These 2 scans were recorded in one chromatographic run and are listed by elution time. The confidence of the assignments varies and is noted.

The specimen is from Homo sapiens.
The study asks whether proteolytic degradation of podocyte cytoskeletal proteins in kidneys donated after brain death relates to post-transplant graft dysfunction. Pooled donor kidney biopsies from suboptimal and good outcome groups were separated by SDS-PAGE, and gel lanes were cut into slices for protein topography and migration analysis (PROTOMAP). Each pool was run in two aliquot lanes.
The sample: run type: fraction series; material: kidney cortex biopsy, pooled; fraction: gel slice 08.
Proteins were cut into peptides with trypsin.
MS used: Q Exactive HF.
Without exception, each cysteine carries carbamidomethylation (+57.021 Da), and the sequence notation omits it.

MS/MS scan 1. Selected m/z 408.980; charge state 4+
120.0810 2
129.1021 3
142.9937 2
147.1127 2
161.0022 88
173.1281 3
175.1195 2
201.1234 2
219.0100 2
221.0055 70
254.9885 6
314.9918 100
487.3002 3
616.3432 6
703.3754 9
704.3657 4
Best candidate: KVYPQADAVIVHHR
Estimated probability: 60%
Alternative assignments: M[Oxidation]KSLLDILTDPSKR (15%)
Different peptides fit this precursor.
Peak annotations, assuming the first:
  175.1195 y1
  703.3754 y12²⁺
  616.3432 b5

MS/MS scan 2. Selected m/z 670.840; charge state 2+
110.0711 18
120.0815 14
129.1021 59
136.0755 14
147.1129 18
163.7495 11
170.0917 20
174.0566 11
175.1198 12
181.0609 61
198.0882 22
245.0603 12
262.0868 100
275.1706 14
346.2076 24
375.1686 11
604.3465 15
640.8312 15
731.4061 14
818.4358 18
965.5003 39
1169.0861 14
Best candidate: NM[Oxidation]LFSGTNIAAGK via the M+1 peak
Estimated probability: 90%
Matched intensity: 64%
Backbone bonds with an ion: 7 of 12
Order taken from the database: N1-M2, G6-I9, A11-G12
Peak annotations:
  147.1129 y1
  275.1706 y3
  346.2076 y4
  731.4061 y8
  818.4358 y9
  965.5003 y10
  262.0868 b2
  375.1686 b3
  129.1021 y1-H2O
  198.0882 b2-CH4SO
  245.0603 b2-NH3
  120.0815 immonium F